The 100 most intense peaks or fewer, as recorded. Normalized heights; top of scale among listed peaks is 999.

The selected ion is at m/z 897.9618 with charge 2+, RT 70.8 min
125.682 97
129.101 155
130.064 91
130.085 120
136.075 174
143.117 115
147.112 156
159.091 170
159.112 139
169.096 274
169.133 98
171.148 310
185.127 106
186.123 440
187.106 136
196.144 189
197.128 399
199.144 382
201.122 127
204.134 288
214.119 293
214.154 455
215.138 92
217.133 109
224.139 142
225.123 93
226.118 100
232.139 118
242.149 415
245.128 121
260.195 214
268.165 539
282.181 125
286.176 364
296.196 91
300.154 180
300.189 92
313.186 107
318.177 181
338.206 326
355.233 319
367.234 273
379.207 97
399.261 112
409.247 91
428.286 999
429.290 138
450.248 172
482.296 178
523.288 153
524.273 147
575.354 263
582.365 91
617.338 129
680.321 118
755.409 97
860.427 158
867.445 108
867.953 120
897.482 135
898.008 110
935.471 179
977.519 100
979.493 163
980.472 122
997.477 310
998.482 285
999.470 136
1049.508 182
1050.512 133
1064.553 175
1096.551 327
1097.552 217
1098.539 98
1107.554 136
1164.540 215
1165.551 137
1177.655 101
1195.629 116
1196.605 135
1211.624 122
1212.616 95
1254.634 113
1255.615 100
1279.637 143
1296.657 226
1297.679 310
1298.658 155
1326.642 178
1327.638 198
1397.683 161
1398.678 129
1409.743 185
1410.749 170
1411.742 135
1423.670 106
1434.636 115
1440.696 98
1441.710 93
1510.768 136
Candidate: QLLADFSC[+57.0215]NK[+43.0058]FPAIK (90%)
Modified residues: carbamidomethylation on C8 and carbamylation on K10
Chemical formula: C81H127N21O23S
Monoisotopic mass: 1793.9134 Da
Precursor error: -2.4 ppm
Backbone bonds with an ion: 8 of 14
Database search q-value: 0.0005
Protein: Protein-glutamine gamma-glutamyltransferase E (TGM3, Q08188)
Organism: Homo sapiens
Neutral mass: 1793.909 Da
Order not shown by the fragments: Q1-L2, A4-D5, S7-K10, P12-A13
Fragment ions:
  147.112 y1
  260.195 y2
  428.286 y4
  575.354 y5
  1107.554 y9
  1254.634 y10
  1440.696 y12
  242.149 b2
  355.233 b3
  129.101 y1-H2O
  130.085 y1-NH3
  1423.670 y12-NH3
  224.139 b2-H2O
  225.123 b2-NH3
  338.206 b3-NH3
  409.247 b4-NH3
  523.288 b5-H2O
  524.273 b5-NH3
  214.154 a2
  282.181 internal PAI
  300.154 internal LAD
  429.290 y4 isotope
  1441.710 y12 isotope

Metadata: The origin of the sample is Homo sapiens. Recorded for this sample: material: saliva. Digestion enzyme: trypsin. Fragment spectra were generated by HCD and measured on Q Exactive.